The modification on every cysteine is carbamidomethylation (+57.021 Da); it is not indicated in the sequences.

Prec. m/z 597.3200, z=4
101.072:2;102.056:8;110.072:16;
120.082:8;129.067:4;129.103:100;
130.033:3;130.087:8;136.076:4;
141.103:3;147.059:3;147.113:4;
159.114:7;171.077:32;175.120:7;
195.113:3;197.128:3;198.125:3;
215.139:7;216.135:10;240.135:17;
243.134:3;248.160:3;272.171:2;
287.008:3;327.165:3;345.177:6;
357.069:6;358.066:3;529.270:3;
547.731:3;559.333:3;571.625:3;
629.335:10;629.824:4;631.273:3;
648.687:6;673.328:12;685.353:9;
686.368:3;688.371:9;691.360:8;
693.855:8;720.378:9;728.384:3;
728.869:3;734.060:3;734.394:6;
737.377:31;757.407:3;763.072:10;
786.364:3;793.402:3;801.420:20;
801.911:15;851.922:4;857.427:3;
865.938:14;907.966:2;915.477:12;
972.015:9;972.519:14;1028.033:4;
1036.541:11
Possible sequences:
- VSKELVEKSEAVRQDEQQRK - 0.99
Modifications: none
Chemical formula: C99H172N32O36
Calculated monoisotopic mass: 2385.2612 Da
Mass error: -4.3 ppm
Intensity explained: 60%
Precursor neutral mass: 2385.251 Da
Ion assignments: Imm-Q = 101.072 | Imm-E = 102.056 | y1-H2O = 129.103 | y1-NH3 = 130.087 | y1 = 147.113 | a2 = 159.114 | internal-SKE-H2O = 327.165 | internal-SKE = 345.177 | y4 = 559.333 | y10^2 = 629.335 | y11-NH3^2 = 685.353 | y5 = 688.371 | y17^3 = 691.360 | y11^2 = 693.855 | y12-NH3^2 = 728.869 | y18^3 = 734.060 | y18^3 isotope = 734.394 | y12^2 = 737.377 | y19^3 = 763.072 | y6-NH3 = 786.364 | y13^2 = 801.420 | y14-NH3^2 = 857.427 | y14^2 = 865.938 | y15^2 = 915.477 | y16^2 = 972.015 | y16^2 isotope = 972.519 | y17-NH3^2 = 1028.033 | y17^2 = 1036.541

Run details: The sample was prepared from Homo sapiens. The sample: material: peripheral blood mononuclear cells; treatment: inflammatory stimulation; extract: cytoplasmic protein fraction; method: Q Exactive, shotgun LC-MS/MS. Enzymatic digestion was performed using trypsin. Fragmentation = HCD.